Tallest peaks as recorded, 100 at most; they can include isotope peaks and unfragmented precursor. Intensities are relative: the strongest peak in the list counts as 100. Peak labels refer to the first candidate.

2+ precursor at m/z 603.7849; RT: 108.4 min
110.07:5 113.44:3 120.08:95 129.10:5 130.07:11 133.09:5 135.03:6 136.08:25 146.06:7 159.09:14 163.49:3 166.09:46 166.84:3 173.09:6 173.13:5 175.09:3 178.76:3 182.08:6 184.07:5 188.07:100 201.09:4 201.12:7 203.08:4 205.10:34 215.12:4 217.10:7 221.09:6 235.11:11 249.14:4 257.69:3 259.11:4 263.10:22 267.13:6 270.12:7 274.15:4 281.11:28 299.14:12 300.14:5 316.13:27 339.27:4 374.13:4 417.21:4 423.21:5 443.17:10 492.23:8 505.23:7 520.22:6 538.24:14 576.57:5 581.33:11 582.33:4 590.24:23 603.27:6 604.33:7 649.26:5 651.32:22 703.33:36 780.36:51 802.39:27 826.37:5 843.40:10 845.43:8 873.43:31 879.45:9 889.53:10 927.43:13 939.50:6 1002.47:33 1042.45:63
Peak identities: 205.10: y1 +W, 443.17: b4, 590.24: b5 +F, 703.33: b6 +L, 802.39: b7 +V, 873.43: b8 +A, 1002.47: b9 +E, 316.13: y2-H2O, 845.43: a8, 110.07: immonium H, 120.08: immonium F, 159.09: immonium W
Interpretation: SSMHFLVAEW, 99%
Chemical formula: C56H79N13O15S | Calculated mass: 1205.5539 Da | Intensity explained: 34% | Bonds covered: 6 of 9 | Residues the ladder does not order: S1-H4
Apparently also in the isolation window: KYMDIEFDF (2+), giving 166.09: y1, 281.11: y2, 423.21: b3, 538.24: b4, 651.32: b5, 780.36: b6, 927.43: b7, 1042.45: b8

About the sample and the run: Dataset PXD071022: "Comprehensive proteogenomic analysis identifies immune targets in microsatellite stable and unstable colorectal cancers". This sample is of Homo sapiens origin. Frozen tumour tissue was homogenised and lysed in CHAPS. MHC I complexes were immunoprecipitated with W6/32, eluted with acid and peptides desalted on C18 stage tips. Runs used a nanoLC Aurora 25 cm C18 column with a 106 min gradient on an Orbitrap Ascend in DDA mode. Sample conditions: material: primary tumor tissue (colon); clinical group: colorectal adenocarcinoma; extract: HLA class I peptides (W6/32 immunoprecipitation). The samples were not digested with a protease. MS instrument: Orbitrap Ascend.